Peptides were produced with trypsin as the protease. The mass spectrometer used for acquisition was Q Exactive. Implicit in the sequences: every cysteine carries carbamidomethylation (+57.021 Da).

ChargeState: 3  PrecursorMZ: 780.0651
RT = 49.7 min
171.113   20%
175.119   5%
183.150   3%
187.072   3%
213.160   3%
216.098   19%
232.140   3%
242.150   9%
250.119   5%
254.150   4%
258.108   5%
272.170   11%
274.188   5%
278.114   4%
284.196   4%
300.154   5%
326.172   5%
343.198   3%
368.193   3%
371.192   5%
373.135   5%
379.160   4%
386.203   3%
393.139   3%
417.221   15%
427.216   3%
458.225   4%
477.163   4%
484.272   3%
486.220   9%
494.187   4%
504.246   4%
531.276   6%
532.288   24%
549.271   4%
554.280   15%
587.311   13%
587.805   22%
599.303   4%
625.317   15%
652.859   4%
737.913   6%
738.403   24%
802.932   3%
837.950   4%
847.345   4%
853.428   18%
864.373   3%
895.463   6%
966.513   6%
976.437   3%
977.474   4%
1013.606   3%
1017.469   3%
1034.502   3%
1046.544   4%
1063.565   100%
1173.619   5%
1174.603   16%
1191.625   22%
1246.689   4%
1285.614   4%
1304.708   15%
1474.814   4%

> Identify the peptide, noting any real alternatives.
AVTNYDAEGLIQPIDIAHGQGR
Estimated probability: 0.99

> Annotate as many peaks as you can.
1063.565 y10 | 532.288 y10++ | 738.403 y7 | 587.805 y11-NH3++ | 1191.625 y11 | 171.113 b2 | 216.098 internal-TN | 853.428 y8 | 1174.603 y11-NH3 | 625.317 y6 | 554.280 y5 | 1304.708 y12 | 417.221 y4 | 587.311 y11-H2O++ | 242.150 internal-IQ | 966.513 y9 | 737.913 y14++ | 895.463 y17++ | 326.172 internal-PID | 1173.619 y11-H2O | 175.119 y1 | 371.192 internal-AEGL | 300.154 internal-EGL | 373.135 internal-DAEG | 258.108 internal-AEG | 250.119 internal-NY-CO | 379.160 internal-TNY | 549.271 b5 | 1474.814 y14 | 284.196 internal-GLI | 278.114 internal-NY | 254.150 b3-H2O | 652.859 y12++ | 1046.544 y10-NH3 | 837.950 y16++ | 847.345 b8-NH3 | 494.187 internal-TNYD | 187.072 internal-DA | 368.193 b4-H2O | 864.373 b8 | 386.203 b4 | 232.140 y2 | 427.216 y8++ | 393.139 internal-NYD

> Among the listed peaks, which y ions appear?
y1, y2, y4, y5, y6, y7, y8, y9, y10, y11, y12, y14, y16 and y17.